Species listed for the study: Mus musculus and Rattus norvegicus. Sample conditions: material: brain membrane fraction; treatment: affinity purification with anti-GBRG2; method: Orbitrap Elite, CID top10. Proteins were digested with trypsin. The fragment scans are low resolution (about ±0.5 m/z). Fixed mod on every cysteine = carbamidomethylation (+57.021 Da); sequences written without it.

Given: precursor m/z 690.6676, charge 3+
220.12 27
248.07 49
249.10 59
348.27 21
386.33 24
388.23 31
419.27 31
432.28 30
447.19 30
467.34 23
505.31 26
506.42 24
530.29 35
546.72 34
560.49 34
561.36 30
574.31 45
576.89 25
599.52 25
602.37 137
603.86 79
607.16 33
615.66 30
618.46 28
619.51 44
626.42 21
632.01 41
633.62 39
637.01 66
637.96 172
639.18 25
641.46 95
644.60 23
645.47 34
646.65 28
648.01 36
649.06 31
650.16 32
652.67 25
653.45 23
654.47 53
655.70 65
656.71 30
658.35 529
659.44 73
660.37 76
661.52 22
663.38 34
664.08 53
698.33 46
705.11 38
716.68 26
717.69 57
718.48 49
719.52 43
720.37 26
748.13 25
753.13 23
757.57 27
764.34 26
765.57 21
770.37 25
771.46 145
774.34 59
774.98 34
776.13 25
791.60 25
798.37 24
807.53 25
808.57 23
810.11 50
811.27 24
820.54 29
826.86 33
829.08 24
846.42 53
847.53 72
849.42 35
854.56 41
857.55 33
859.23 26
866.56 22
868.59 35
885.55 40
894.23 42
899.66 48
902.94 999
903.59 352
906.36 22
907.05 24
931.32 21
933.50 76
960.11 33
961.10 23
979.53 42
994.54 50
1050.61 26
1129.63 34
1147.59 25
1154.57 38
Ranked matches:
1. QHPCLVEFCKLPEQER, high
Elemental formula: C89H140N26O27S2
Calculated monoisotopic mass: 2068.9823 Da
Precursor error: -0.6 ppm
Intensity explained: 36%
Backbone bonds with an ion: 5 of 15
Observed mass: 2068.981 Da
Explained peaks: 432.28 = y3 | 602.37 = y14³⁺ | 641.46 = b10-H2O²⁺ or y5-NH3 | 658.35 = y5 | 659.44 = y5 isotope | 771.46 = y6 | 899.66 = y7 | 902.94 = y14²⁺